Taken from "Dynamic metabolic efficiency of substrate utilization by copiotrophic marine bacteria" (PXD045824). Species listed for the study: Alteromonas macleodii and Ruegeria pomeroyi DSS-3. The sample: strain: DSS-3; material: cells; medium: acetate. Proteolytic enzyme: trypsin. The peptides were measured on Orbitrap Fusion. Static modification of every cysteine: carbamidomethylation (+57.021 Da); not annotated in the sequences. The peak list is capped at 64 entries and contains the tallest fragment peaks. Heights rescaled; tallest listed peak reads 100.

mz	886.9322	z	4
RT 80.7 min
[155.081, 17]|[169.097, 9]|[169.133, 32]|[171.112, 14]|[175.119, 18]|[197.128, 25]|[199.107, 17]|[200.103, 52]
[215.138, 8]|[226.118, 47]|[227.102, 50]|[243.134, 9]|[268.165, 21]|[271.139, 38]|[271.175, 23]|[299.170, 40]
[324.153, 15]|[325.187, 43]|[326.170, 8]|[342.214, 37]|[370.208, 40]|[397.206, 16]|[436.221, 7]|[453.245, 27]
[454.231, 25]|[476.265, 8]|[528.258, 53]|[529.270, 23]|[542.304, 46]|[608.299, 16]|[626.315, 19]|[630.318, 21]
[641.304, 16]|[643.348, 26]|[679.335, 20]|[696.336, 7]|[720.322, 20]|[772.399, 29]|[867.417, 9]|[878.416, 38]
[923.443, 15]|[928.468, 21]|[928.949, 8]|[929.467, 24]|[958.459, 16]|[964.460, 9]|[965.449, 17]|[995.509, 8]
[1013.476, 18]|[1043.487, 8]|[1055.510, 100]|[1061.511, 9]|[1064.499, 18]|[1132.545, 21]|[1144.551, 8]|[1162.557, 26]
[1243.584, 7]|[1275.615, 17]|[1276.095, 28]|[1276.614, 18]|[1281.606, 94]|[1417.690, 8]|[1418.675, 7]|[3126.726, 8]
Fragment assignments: none
Candidate: unidentified
Observed mass: 3543.700 Da